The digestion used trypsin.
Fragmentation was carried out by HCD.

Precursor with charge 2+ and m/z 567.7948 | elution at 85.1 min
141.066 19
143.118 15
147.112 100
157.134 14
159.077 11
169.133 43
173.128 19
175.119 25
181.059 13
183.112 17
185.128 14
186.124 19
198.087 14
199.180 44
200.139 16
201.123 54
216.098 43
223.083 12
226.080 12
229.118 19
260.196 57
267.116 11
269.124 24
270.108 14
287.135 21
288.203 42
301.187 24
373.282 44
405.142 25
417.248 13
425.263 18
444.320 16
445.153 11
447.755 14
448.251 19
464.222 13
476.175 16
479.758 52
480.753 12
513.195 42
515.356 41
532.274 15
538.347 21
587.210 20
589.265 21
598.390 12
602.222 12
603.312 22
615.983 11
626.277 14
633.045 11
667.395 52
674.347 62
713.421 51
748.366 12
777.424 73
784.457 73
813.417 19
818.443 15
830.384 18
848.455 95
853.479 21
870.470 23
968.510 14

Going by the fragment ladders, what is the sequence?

Precursor m/z = 567.7948, charge = 2+, neutral mass = 1133.575 Da.

y ladder (C-terminus first), start = water + proton (19.018):
y1 147.112: +128.094 = K
y2 260.196: +113.084 = L/I
y3 373.282: +113.086 = L/I
y4 444.320: +71.038 = A
y5 515.356: +71.036 = A
y7 777.424: +262.068 = tentatively D + M(+15.99), or M + M, order unknown
y8 848.455: +71.031 = A
From the last y ion to the whole peptide (MH+): 286.13 = an unread stretch

Stepping through the b ions from the N-terminus, beginning from a proton (1.007):
b2 159.077: +158.070 = tentatively A + S, or G + T, order unknown
b3 287.135: +128.058 = Q

Result: [158.070 Da]QA[262.068 Da]AALLK, incomplete where a mass is shown. L stands for leucine or isoleucine, which have the same mass.

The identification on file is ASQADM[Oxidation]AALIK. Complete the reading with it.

The gap of 158.070 is AS, calculated 158.069.
The gap of 262.068 is DM[Oxidation], calculated 262.062.
Its calculated mass is 1133.575 Da, and the precursor gives 1133.575.

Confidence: 99%
Matched peaks:
- 147.112: y1 +K
- 260.196: y2 +I
- 373.282: y3 +L
- 444.320: y4 +A
- 515.356: y5 +A
- 777.424: y7 +DM[Oxidation]
- 848.455: y8 +A
- 532.274: y10^2+ +SQ
- 159.077: b2 +AS
- 287.135: b3 +Q
- 598.390: y6-64
- 713.421: y7-64
- 784.457: y8-64
- 479.758: y9-18^2+
- 141.066: b2-18
- 269.124: b3-18
- 270.108: b3-17
- 602.222: b6-18
- 405.142: internal ADM[Oxidation]A